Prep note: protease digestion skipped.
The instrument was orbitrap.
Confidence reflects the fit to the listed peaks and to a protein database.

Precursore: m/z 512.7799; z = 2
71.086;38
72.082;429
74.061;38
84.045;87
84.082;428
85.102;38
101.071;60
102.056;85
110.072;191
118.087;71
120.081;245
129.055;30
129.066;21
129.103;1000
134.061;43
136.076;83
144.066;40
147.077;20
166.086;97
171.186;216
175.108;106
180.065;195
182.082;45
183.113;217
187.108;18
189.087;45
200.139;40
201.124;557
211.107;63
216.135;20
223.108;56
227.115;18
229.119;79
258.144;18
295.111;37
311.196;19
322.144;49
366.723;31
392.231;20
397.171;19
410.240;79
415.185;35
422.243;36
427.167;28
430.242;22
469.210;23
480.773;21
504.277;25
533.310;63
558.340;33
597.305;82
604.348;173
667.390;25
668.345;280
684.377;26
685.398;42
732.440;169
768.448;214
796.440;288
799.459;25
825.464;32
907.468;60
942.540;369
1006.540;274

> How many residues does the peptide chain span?
Length: 9 residues.

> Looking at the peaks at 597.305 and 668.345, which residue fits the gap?
The residue mass of alanine (A) is 71.037, which matches the gap of 71.040.

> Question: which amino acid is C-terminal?
Valine, V.

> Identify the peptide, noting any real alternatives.
EVKAKFM(ox)GV - high, 99%

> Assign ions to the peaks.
{"72.082": "V immonium", "84.045": "E-H2O immonium", "84.082": "K-NH3 immonium", "102.056": "a1", "118.087": "y1", "120.081": "F immonium", "175.108": "y2", "201.124": "a2", "211.107": "b2-H2O", "229.119": "b2", "258.144": "y3-CH4SO", "322.144": "y3", "410.240": "b4-H2O", "469.210": "y4", "533.310": "y5-CH4SO", "597.305": "y5", "604.348": "y6-CH4SO", "668.345": "y6", "685.398": "b6-H2O", "732.440": "y7-CH4SO", "796.440": "y7", "907.468": "b8"}

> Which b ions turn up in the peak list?
b2 and b8.

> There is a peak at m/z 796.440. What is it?
At m/z 796.440 the ion is y7, which denotes the last 7 residues (KAKFMGV), charge 1+.

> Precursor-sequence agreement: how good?
By calculation the m/z is 512.7784, which means an error of +2.9 ppm.